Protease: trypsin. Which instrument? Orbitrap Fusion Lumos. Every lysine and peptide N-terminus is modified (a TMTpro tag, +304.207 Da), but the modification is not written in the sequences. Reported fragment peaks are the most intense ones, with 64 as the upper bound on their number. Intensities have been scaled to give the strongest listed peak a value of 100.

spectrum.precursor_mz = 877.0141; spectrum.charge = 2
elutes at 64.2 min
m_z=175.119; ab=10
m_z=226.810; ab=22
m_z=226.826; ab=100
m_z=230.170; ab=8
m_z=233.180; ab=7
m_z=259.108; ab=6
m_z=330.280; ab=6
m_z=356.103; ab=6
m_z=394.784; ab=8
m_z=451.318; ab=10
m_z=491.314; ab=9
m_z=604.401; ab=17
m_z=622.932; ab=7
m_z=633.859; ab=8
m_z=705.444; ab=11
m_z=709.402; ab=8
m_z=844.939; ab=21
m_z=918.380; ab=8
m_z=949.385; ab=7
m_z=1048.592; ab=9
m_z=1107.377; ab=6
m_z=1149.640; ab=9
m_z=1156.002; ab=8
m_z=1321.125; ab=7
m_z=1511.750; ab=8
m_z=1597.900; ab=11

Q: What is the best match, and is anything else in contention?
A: SVITPEIEQ[Deamidated]K 0.95

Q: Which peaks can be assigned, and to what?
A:
604.401,b3
705.444,b4
451.318,y1
1149.640,y7
1048.592,y6
491.314,b2
709.402,y3

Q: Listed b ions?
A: b2, b3 and b4.

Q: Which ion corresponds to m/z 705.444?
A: For m/z 705.444, the assignment is b4: the first 4 residues (SVIT), charge 1+.